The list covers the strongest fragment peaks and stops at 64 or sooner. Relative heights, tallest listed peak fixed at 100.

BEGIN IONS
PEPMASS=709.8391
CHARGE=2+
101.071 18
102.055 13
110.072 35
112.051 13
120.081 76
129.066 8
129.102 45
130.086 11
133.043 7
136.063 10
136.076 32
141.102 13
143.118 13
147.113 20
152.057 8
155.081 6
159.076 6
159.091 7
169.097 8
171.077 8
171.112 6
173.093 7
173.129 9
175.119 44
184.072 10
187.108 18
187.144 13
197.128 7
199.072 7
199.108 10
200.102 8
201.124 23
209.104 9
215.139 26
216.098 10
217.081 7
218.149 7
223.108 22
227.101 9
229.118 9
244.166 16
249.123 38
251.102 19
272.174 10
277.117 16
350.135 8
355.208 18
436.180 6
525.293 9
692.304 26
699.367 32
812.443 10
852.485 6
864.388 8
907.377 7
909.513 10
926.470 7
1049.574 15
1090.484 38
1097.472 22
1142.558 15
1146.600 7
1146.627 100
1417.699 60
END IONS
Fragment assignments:
* 147.113 = y1 +K
* 218.149 = y2 +A
* 355.208 = y3 +H
* 812.443 = y7
* 1142.558 = y10 +DTN
* 277.117 = b2 +FE
* 129.102 = y1-H2O
* 130.086 = y1-NH3
* 201.124 = y2-NH3
* 249.123 = a2
* 102.055 = E immonium
* 110.072 = H immonium
* 120.081 = F immonium
* 133.043 = C(cam) immonium
Sequence: FEDTNLC[+57.0215]AIHAK, probability 95%
Modifications: carbamidomethylation on C7
Precursor error: -1.7 ppm
Intensity explained: 30%
Cleavages seen: 5 of 11
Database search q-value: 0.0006
Observed mass: 1417.664 Da
Stretches of unproven order: F1-E2, D3-N5, L6-I9

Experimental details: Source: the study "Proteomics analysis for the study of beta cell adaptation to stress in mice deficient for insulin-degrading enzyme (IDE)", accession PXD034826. Species of origin: Mus musculus. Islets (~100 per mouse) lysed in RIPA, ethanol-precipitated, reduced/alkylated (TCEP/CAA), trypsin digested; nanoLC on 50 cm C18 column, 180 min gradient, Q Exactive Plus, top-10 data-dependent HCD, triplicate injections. The sample: strain: NOD; material: pancreatic islets. The digestion used trypsin. Multiply charged fragments may be listed at their singly charged m/z, since the data were charge-deconvoluted.